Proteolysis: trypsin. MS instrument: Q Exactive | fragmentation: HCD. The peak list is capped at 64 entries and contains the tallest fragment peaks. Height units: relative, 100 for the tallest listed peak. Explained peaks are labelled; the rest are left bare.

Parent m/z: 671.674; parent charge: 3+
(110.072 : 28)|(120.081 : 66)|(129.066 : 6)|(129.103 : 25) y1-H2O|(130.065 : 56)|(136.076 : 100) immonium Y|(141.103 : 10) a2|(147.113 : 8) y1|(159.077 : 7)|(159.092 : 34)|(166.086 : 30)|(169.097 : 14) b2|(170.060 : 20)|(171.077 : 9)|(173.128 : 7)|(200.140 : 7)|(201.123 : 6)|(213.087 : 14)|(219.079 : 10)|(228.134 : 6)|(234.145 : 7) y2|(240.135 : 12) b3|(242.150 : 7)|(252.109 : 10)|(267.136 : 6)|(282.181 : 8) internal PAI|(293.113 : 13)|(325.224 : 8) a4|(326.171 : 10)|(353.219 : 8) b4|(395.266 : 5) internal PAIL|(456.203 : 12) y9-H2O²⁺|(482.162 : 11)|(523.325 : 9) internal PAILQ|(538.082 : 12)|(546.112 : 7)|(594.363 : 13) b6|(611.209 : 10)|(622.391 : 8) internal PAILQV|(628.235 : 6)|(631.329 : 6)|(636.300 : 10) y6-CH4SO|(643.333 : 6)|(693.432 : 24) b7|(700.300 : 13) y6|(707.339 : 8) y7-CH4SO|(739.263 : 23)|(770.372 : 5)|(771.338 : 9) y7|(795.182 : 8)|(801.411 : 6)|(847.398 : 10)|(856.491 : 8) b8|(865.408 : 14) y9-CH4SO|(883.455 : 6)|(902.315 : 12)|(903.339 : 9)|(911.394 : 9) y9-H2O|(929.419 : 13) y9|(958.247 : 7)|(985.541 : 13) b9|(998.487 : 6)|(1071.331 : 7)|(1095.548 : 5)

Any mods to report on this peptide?
Yes, the peptide is modified: oxidation on M15 and oxidation on M16.

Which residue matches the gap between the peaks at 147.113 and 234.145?
It works out to 87.032, which fits serine (S) (residue mass 87.032).

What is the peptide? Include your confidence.
  APAILQVYEVGTATM[Oxidation]M[Oxidation]ASK - almost certain

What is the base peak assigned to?
Ion: immonium Y. m/z: 136.076. Corresponds to the immonium ion of tyrosine.

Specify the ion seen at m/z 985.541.
The peak at m/z 985.541 belongs to b9, i.e. the first 9 residues (APAILQVYE), charge 1+.